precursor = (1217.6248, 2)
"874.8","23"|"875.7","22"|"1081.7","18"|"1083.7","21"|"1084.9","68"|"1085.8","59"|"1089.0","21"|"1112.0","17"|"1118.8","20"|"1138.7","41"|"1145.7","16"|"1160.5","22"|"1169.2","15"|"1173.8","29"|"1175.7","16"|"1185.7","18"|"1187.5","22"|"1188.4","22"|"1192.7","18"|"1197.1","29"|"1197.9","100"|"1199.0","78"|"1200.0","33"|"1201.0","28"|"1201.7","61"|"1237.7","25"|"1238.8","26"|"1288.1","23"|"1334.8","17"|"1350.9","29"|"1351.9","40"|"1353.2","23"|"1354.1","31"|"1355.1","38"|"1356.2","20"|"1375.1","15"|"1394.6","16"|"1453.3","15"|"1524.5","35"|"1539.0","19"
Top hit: DGM[Oxidation]LYVASEVGVLPIPDSDIISK, 0.90
Modifications: oxidation on M3
Calculated monoisotopic mass: 2433.2349 Da
Mass error: +0.1 ppm
Explained intensity: 42%
Cleavages seen: 6 of 22
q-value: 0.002
Measured neutral mass: 2433.235 Da
Stretches of unproven order: G2-V10, P14-I15, P16-K23
Peaks accounted for:
ion	m/z
y8	874.8
b10	1081.7
y10	1084.9
y10 isotope	1085.8
b11	1138.7
y22^2	1160.5
y11	1197.9
y11 isotope	1199.0
b12	1237.7
b13	1350.9
y13	1354.1

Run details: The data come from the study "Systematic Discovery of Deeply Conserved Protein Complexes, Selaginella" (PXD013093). Origin (species): Selaginella moellendorffii. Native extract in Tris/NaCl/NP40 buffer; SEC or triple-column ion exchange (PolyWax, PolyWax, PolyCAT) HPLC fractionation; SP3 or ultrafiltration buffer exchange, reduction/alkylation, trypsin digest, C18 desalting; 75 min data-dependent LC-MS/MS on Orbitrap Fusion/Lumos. The sample: run type: fraction series; material: green tissue; extract: native protein extract, size exclusion chromatography; fraction: SEC fraction 05. Peptides were generated by digestion with trypsin. The instrument was Orbitrap Fusion Lumos. Fragments were measured at unit resolution, so match them within 0.5 m/z.